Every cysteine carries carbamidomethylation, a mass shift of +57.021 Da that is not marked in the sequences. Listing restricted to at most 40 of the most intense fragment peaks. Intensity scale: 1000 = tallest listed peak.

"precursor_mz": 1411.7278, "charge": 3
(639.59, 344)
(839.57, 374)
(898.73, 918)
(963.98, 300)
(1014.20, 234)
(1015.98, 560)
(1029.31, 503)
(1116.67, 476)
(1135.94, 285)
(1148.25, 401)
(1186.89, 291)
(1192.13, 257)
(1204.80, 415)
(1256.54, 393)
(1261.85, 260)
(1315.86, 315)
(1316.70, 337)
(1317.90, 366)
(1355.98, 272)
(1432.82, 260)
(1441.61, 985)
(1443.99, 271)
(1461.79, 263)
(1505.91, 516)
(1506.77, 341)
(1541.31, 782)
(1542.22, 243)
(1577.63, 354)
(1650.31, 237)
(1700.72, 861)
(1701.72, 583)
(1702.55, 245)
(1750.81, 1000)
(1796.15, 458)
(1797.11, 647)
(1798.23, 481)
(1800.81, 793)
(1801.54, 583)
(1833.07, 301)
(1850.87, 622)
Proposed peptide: VFGNDVTVTFAAEAGQLELNVMEPALAQ[Deamidated]SLFESIHLLTR via the M+1 peak
Estimated confidence: 75%
Other contenders: VFGN[Deamidated]DVTVTFAAEAGQLELNVMEPALAQ[Deamidated]SLFESIHLLTR [5%]; anything else [20%]
Deamidation and a 13C precursor both add about 1 Da.
Protein: Aspartate ammonia-lyase (aspA, U1EXG3)
Location: 254-292
Protein's organism: Cutibacterium granulosum
Neutral mass: 4232.162 Da (M+1 peak)
Annotated peaks for the leading candidate: 639.59 = y5; 839.57 = y7; 1029.31 = y18²⁺; 1135.94 = y20²⁺; 1192.13 = y21²⁺; 1256.54 = y22²⁺; 1315.86 = y11; 1441.61 = y26²⁺; 1461.79 = b15-H2O; 1505.91 = y27²⁺; 1541.31 = y28²⁺; 1650.31 = y30²⁺; 1700.72 = y31²⁺; 1750.81 = y32²⁺; 1797.11 = y16; 1798.23 = y16 isotope; 1800.81 = y33²⁺; 1850.87 = y34²⁺

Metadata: Derived from Cutibacterium granulosum DSM 20700. The protease here was trypsin. MS2 spectra: CID, acquired on Orbitrap Fusion Lumos. Expect fragment mass errors of up to 0.5 m/z.